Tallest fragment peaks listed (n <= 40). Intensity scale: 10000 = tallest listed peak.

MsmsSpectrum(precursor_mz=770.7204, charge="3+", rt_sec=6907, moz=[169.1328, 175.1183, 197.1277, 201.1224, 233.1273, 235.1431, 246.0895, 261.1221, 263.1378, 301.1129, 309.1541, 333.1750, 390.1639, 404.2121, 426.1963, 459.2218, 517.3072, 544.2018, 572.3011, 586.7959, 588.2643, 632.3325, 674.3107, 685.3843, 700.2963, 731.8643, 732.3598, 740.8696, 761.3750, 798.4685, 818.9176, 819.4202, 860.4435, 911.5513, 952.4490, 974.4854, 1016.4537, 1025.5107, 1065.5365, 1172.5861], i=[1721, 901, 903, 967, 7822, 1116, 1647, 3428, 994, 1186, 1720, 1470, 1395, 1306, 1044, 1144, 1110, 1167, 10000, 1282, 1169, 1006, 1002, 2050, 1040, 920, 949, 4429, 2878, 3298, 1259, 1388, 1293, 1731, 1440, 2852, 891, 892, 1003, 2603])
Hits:
1) PYEGNILEADC[+57.0215]HILIPAAGEK - 90%
PTMs: carbamidomethylation on C11
Precursor error: +1.4 ppm
Bonds covered: 9 of 20
Measured neutral mass: 2309.139 Da
Stretches of unproven order: P1-Y2, G4-I6, L7-H12, P16-A17, G19-K21
Marked peaks:
mz,ion
233.1273,a(2)
261.1221,b(2)
301.1129,int. EGN
333.1750,y(3)
390.1639,b(3)
404.2121,y(4)
426.1963,int. PAAGE
544.2018,b(5)-17
572.3011,y(6)
674.3107,b(6)
685.3843,y(7)
700.2963,b(12)^2+
798.4685,y(8)
818.9176,y(15)^2+
819.4202,y(15)^2+ 13C
911.5513,y(9)
1025.5107,y(19)^2+

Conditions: Species of origin: Sparus aurata. Protein digestion was performed with trypsin. Data were collected on Q Exactive.